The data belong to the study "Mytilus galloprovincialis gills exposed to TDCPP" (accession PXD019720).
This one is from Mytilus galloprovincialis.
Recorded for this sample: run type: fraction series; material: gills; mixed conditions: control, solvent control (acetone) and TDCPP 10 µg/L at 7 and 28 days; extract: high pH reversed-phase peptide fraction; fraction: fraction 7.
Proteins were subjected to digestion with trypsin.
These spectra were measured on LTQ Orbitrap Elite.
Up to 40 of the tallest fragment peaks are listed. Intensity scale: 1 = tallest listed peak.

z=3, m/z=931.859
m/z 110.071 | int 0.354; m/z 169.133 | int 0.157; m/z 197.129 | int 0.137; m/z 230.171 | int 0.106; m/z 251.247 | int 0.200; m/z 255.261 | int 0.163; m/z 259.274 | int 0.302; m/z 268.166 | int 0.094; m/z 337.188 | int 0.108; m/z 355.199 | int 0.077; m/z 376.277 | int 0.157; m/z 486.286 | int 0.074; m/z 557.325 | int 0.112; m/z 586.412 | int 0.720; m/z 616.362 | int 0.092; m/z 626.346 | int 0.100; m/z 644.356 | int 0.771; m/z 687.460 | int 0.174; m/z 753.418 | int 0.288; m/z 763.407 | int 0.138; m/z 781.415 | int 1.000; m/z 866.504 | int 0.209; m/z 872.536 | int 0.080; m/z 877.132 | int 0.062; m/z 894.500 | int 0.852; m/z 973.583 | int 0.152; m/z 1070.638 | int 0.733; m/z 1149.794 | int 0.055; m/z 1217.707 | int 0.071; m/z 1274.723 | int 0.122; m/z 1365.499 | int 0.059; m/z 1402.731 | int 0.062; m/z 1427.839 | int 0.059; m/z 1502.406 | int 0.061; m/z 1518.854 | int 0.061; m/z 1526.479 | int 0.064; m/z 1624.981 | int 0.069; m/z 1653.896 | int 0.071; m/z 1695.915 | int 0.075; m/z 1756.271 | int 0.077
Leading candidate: (tmt)-AANASHIPVASVATGFPTGQTPLK(tmt) (confidence 0.99)
Modifications: a TMT 6/10/11-plex tag on the N-terminus and a TMT 6/10/11-plex tag on K24; Chemical formula: C120[13C]8H207N31[15N]2O36; Theoretical neutral mass: 2792.5591 Da; Share of listed intensity explained: 81%; Backbone bonds with an ion: 13 of 23; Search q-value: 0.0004; Protein match: Deoxyribose-phosphate aldolase (MGAL_10B078302, A0A8B6D0R4); Species: Mytilus galloprovincialis; Precursor neutral mass: 2792.555 Da; Stretches of unproven order: A1-N3, P8-T14, G19-Q20, P22-L23
Interpreted peaks:
* 110.071 = imm. H
* 169.133 = internal-PV-CO
* 197.129 = internal-PV
* 230.171 = tag ion
* 268.166 = internal-PVA
* 355.199 = internal-PVAS
* 376.277 = y_1
* 486.286 = b_3
* 557.325 = b_4
* 586.412 = y_3
* 616.362 = a_5
* 626.346 = b_5-H2O
* 644.356 = b_5
* 687.460 = y_4
* 753.418 = a_6
* 763.407 = b_6-H2O
* 781.415 = b_6
* 866.504 = a_7
* 872.536 = y_6
* 894.500 = b_7
* 973.583 = y_7
* 1070.638 = y_8
* 1217.707 = y_9
* 1274.723 = y_10